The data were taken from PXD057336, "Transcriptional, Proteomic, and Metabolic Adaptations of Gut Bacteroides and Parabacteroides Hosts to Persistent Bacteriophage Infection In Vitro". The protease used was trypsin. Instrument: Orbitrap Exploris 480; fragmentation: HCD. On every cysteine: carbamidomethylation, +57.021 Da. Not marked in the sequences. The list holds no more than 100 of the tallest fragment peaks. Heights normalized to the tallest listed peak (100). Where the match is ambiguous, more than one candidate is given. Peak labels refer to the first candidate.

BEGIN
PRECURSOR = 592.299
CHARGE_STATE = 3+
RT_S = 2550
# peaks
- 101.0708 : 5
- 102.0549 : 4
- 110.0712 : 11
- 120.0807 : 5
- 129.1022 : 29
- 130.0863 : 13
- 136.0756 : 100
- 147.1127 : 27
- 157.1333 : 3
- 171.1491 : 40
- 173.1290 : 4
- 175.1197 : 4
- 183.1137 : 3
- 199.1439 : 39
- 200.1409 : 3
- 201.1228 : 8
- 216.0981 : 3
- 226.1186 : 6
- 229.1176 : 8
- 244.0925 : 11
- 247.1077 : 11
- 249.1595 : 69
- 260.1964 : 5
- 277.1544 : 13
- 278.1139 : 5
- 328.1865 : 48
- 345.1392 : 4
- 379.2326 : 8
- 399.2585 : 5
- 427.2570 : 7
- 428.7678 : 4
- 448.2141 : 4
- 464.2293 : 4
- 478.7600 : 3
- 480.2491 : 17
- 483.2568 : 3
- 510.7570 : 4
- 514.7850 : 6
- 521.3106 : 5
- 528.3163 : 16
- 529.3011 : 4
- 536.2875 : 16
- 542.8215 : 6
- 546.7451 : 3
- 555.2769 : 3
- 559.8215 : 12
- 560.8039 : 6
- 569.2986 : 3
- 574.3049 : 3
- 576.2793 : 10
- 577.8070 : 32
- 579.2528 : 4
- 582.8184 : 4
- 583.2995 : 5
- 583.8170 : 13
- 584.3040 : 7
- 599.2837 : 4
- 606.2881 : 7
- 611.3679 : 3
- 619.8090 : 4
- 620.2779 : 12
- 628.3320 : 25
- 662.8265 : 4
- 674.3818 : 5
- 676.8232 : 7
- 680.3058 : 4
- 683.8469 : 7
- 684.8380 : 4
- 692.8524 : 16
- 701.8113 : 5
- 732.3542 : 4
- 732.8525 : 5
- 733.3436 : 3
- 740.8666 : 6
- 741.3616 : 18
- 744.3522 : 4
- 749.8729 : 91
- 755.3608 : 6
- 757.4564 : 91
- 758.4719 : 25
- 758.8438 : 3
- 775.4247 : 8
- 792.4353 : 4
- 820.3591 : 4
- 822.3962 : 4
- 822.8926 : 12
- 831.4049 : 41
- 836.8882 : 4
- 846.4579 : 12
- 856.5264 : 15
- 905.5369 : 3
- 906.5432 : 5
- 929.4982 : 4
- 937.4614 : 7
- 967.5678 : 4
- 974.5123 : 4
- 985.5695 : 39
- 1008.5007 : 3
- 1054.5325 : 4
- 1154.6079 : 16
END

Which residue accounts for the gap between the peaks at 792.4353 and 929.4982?
With a residue mass of 137.0589, histidine (H) matches the gap of 137.0629.

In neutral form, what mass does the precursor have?
The neutral mass is 1773.875 Da, from (m/z − 1.00728) × 3.

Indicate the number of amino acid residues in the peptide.
Length: 14 residues.

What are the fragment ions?
147.1127,y1 +K
260.1964,y2 +I
521.3106,y4 +NF
792.4353,y6 +RD
929.4982,y7 +H
1154.6079,y9 +PQ
577.8070,y9++
628.3320,y10++ +T
692.8524,y11++ +E
749.8729,y12++ +N
831.4049,y13++ +Y
277.1544,b2 +LY
129.1022,y1-H2O
130.0863,y1-NH3
569.2986,y9-NH3++
683.8469,y11-H2O++
740.8666,y12-H2O++
741.3616,y12-NH3++
822.3962,y13-H2O++
822.8926,y13-NH3++
249.1595,a2
216.0981,internal NE-CO
226.1186,internal PQ
244.0925,internal NE
278.1139,internal YN
345.1392,internal NET
101.0708,Q immonium
102.0549,E immonium
110.0712,H immonium
120.0807,F immonium
136.0756,Y immonium

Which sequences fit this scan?
LYNETPQHRDNFIK [0.99]
Another precursor seems to contribute: VVEVPASNLKK, charge 2, m/z 592.36; its peaks: b2 199.1439, b3 328.1865, b4 427.2570, y7 757.4564, y8 856.5264, y9 985.5695